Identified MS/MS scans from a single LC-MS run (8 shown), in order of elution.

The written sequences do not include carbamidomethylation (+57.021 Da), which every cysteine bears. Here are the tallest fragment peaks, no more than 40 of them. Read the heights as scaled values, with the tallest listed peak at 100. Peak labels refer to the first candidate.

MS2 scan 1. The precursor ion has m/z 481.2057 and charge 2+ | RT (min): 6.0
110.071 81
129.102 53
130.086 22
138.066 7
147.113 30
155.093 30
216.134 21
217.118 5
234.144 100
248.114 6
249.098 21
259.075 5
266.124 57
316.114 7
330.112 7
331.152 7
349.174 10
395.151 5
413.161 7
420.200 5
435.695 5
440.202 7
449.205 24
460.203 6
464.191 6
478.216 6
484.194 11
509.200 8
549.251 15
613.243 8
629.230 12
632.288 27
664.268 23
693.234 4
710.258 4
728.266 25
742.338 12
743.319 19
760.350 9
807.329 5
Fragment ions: 147.11 y(1) +K, 234.14 y(2) +S, 349.17 y(3) +D, 478.22 y(4) +E, 549.25 y(5) +A, 266.12 b(2) +HQ, 413.16 b(3) +M(ox), 484.19 b(4) +A, 613.24 b(5) +E, 728.27 b(6) +D, 129.10 y(1)-H2O, 130.09 y(1)-NH3, 216.13 y(2)-H2O, 217.12 y(2)-NH3, 460.20 y(4)-H2O, 632.29 y(6)-CH4SO, 760.35 y(7)-CH4SO, 248.11 b(2)-H2O, 249.10 b(2)-NH3, 395.15 b(3)-H2O, 420.20 b(4)-CH4SO, 664.27 b(6)-CH4SO, 710.26 b(6)-H2O, 449.21 precursor-CH4SO²⁺, 316.11 int AED, 110.07 imm(H)
Putative IDs:
1) HQM(ox)AEDSK - 0.99
Molecular formula: C37H60N12O16S | Neutral mass: 960.397 Da

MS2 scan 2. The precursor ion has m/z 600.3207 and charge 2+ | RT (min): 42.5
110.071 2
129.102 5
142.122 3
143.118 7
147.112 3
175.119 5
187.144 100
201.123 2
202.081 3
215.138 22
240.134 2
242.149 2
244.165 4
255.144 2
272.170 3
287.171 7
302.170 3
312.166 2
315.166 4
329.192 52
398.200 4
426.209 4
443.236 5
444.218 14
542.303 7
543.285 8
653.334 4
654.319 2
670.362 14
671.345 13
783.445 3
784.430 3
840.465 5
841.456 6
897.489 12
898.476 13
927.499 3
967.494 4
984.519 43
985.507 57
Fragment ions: 175.12 y(1) +R, 272.17 y(2) +P, 329.19 y(3) +G, 444.22 y(4) +N(deam), 543.29 y(5) +V, 671.35 y(6) +Q, 784.43 y(7) +I, 841.46 y(8) +G, 898.48 y(9) +G, 985.51 y(10) +S, 215.14 b(2) +TL, 302.17 b(3) +S, 255.14 y(2)-NH3, 312.17 y(3)-NH3, 426.21 y(4)-H2O, 654.32 y(6)-NH3, 967.49 y(10)-H2O, 398.20 b(5)-H2O, 187.14 a(2), 201.12 int LS, 202.08 int SGG, 242.15 int IQ, 315.17 int LSGG
Putative IDs:
1) TLSGGIQVN(deam)GPR - 0.95
Molecular formula: C50H86N16O18 | Neutral mass: 1198.627 Da

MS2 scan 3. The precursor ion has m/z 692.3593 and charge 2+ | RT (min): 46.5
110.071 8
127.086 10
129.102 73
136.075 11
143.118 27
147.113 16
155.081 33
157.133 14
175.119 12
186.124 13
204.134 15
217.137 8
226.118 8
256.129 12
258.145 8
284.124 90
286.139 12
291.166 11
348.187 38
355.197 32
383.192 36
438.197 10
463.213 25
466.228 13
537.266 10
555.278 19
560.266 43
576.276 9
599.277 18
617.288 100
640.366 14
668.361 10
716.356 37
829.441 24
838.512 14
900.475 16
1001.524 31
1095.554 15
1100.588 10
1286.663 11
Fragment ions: 147.11 y(1) +K, 204.13 y(2) +G, 291.17 y(3) +S, 348.19 y(4) +G, 463.21 y(5) +N(deam), 560.27 y(6) +P, 617.29 y(7) +G, 716.36 y(8) +V, 829.44 y(9) +L, 900.48 y(10) +A, 1001.52 y(11) +T, 1100.59 y(12) +V, 1286.66 y(14) +GE, 155.08 b(2) +PG, 284.12 b(3) +E, 383.19 b(4) +V, 555.28 b(6) +TA, 668.36 b(7) +L, 129.10 y(1)-H2O, 186.12 y(2)-H2O, 599.28 y(7)-H2O, 466.23 b(5)-H2O, 537.27 b(6)-H2O, 127.09 a(2), 256.13 a(3), 355.20 a(4), 640.37 a(7), 286.14 int GEV
Putative IDs:
1) PGEVTALVGPN(deam)GSGK - 0.99
Molecular formula: C59H98N16O22 | Neutral mass: 1382.704 Da

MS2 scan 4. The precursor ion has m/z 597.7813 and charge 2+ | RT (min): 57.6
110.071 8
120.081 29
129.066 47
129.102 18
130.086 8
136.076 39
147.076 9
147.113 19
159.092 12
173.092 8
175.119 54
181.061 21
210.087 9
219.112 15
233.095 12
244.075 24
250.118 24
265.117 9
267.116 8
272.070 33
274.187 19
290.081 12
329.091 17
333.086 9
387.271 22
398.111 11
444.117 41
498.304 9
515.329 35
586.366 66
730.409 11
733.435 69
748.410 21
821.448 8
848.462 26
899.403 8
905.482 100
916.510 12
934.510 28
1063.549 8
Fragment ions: 175.12 y(1) +R, 274.19 y(2) +V, 387.27 y(3) +L, 515.33 y(4) +Q, 586.37 y(5) +A, 733.44 y(6) +F, 848.46 y(7) +D, 905.48 y(8) +G, 290.08 b(2) +EC, 498.30 y(4)-NH3, 272.07 b(2)-H2O, 329.09 b(3)-H2O, 444.12 b(4)-H2O, 219.11 int FA, 333.09 int CGD, 120.08 imm(F)
Putative IDs:
1) ECGDFAQLVR - 0.99
Molecular formula: C50H79N15O17S | Neutral mass: 1193.548 Da

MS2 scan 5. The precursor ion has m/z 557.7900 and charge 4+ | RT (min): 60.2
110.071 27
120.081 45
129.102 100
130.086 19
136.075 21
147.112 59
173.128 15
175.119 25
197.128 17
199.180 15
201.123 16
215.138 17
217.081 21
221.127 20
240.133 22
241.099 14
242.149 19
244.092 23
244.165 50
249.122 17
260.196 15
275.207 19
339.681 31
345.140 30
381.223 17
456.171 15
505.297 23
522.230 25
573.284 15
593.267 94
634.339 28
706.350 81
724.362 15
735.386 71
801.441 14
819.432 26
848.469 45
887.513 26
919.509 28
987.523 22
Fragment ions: 147.11 y(1) +K, 275.21 y(2) +K, 505.30 y(4) +TE, 634.34 y(5) +E, 735.39 y(6) +T, 848.47 y(7) +L, 919.51 y(8) +A, 217.08 b(2) +ES, 724.36 b(7), 129.10 y(1)-H2O, 130.09 y(1)-NH3, 573.28 y(10)-NH3²⁺, 522.23 b(5)-H2O, 593.27 b(6)-H2O, 706.35 b(7)-H2O, 819.43 b(8)-H2O, 197.13 int LT-H2O, 215.14 int LT, 242.15 int LQ, 244.09 int DQ, 345.14 int QTD, 110.07 imm(H)
Putative IDs:
1) ESVSHAILQTDQALTETEKK - 0.90
Molecular formula: C94H158N26O36 | Neutral mass: 2227.131 Da

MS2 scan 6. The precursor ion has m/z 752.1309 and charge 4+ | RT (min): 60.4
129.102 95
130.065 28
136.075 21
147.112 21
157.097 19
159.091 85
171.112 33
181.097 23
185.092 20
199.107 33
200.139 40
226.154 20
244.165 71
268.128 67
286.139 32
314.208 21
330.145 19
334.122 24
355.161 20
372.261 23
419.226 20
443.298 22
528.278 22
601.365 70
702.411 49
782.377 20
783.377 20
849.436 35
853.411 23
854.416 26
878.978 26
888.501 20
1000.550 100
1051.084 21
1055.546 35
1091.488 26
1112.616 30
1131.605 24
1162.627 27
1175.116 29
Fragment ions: 147.11 y(1) +K, 244.17 y(2) +P, 372.26 y(3) +K, 443.30 y(4) +A, 601.37 y(6) +SA, 702.41 y(7) +T, 888.50 y(8) +W, 1000.55 y(18)²⁺, 1051.08 y(19)²⁺ +T, 849.44 y(23)³⁺, 129.10 y(1)-H2O, 226.15 y(2)-H2O, 355.16 b(4)-H2O, 268.13 int SPT-H2O, 286.14 int SPT, 159.09 imm(W)
Putative IDs:
1) SSPTSPTSCTPPPRPPVLEEWTSAAKPK - 0.90
Molecular formula: C132H209N35O43S | Neutral mass: 3004.494 Da

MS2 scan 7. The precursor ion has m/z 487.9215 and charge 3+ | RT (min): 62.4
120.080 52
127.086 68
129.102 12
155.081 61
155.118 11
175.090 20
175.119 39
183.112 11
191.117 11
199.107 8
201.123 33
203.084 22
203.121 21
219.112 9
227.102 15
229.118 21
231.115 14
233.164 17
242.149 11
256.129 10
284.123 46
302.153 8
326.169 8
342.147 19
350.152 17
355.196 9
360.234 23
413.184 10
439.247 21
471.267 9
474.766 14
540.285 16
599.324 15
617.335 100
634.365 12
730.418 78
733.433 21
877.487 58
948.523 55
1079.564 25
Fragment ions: 175.12 y(1) +R, 360.23 y(3) +GK, 617.34 y(5) +EQ, 730.42 y(6) +I, 877.49 y(7) +F, 439.25 y(7)²⁺, 948.52 y(8) +A, 474.77 y(8)²⁺, 1079.56 y(9) +M, 540.29 y(9)²⁺, 155.08 b(2) +GP, 284.12 b(3) +E, 471.27 y(4)-NH3, 599.32 y(5)-H2O, 127.09 a(2), 256.13 a(3), 175.09 int MA-CO, 191.12 int AF-CO, 199.11 int PE-CO, 201.12 int EV-CO, 203.08 int MA, 203.12 int VM-CO, 219.11 int AF, 227.10 int PE, 229.12 int EV, 231.12 int VM, 302.15 int VMA, 326.17 int PEV, 350.15 int MAF, 120.08 imm(F)
Putative IDs:
1) GPEVMAFIEQGKR - 0.99
Molecular formula: C64H104N18O19S | Neutral mass: 1460.743 Da

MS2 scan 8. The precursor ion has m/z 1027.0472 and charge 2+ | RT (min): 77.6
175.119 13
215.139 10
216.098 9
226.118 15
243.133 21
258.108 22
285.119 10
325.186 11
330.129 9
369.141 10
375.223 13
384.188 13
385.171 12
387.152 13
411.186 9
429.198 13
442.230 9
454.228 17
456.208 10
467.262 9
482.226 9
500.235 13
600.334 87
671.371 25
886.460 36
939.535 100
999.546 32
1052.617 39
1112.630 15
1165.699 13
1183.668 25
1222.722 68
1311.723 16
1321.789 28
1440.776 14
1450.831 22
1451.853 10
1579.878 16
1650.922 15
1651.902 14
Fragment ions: 175.12 y(1) +R, 939.54 y(8), 1052.62 y(9) +L, 1165.70 y(10) +L, 1222.72 y(11) +G, 1321.79 y(12) +V, 1450.83 y(13) +E, 1579.88 y(14) +E, 1650.92 y(15) +A, 216.10 b(2) +QS, 285.12 b(3)-H2O, 384.19 b(4)-H2O, 385.17 b(4)-NH3, 456.21 b(5)-NH3, 226.12 int PQ, 330.13 int AEE, 467.26 int LPQQ
Putative IDs:
1) QSSVAEEVGLLPQQIQAVR isolated at M+1 - 0.85
2) none of these - 0.15
Molecular formula: C88H150N26O30 | Neutral mass: 2052.080 Da (M+1 peak)
Likely also present: LEGEALEQAIISQAPQVEK, 2+, precursor 1027.04. Ions: 243.13 b(2), 375.22 y(3), 429.20 b(4), 500.24 b(5), 600.33 y(5), 671.37 y(6), 886.46 y(8), 999.55 y(9), 1112.63 y(10), 1183.67 y(11), 1311.72 y(12)

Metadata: The sample is from Homo sapiens. Conditions of this sample: clinical group: histologically normal; time: adult; material: CD8+ T cells; extract: SDS-PAGE gel protein fractionation; method: gel fractionation, LTQ Orbitrap Elite; fraction: 12. Enzyme used for proteolysis: trypsin. The data were collected using HCD fragmentation.